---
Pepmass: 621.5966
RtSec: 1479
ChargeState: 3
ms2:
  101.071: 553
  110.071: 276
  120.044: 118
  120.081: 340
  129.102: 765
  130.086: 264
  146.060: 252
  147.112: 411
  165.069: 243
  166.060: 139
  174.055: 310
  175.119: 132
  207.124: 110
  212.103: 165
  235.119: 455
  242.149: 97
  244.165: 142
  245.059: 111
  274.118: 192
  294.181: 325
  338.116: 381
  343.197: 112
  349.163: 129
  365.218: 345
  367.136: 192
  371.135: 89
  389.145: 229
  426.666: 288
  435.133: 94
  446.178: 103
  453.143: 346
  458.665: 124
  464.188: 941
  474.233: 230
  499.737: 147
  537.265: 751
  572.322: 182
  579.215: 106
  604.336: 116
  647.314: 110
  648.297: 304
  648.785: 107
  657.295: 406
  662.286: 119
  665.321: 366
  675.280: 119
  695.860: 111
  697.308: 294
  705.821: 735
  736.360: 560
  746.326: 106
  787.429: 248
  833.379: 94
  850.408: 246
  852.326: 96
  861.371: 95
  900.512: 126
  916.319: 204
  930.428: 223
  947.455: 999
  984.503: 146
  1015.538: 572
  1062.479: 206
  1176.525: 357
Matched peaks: 147.112 -> y1 | 294.181 -> y2 | 365.218 -> y3 | 537.265 -> y5 | 665.321 -> y6 | 736.360 -> y7 | 850.408 -> y8 | 947.455 -> y9 | 474.233 -> y9++ | 1062.479 -> y10 | 1176.525 -> y11 | 657.295 -> y12++ | 705.821 -> y13++ | 338.116 -> b2 | 453.143 -> b3 | 916.319 -> b7 | 458.665 -> b7++ | 129.102 -> y1-H2O | 130.086 -> y1-NH3 | 647.314 -> y6-H2O | 648.297 -> y6-NH3 | 833.379 -> y8-NH3 | 930.428 -> y9-NH3 | 648.785 -> y12-NH3++ | 697.308 -> y13-NH3++ | 274.118 -> b2-CH4SO | 389.145 -> b3-CH4SO | 435.133 -> b3-H2O | 852.326 -> b7-CH4SO | 207.124 -> internal-PH-CO | 212.103 -> internal-PN | 235.119 -> internal-PH | 349.163 -> internal-PHN | 367.136 -> internal-HND | 464.188 -> internal-DPHN | 675.280 -> internal-PHNDPN | 101.071 -> imm(Q) | 110.071 -> imm(H) | 120.081 -> imm(F)
Best match: M[+15.9949]W[+3.9949]DPHNDPNAQGDAFK - 90%
Molecular formula: C79H111N23O28S
Bonds covered: 13 of 15
Order not fixed by the main ion series: M1-W2, G12-D13

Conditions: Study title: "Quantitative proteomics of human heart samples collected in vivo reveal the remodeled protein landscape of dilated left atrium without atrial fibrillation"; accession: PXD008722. Sample from Homo sapiens. Sample details: material: right atrium biopsy; clinical group: mitral valve regurgitation; fraction: 2. The digesting enzyme was trypsin. Recorded with HCD fragmentation (instrument: Q Exactive).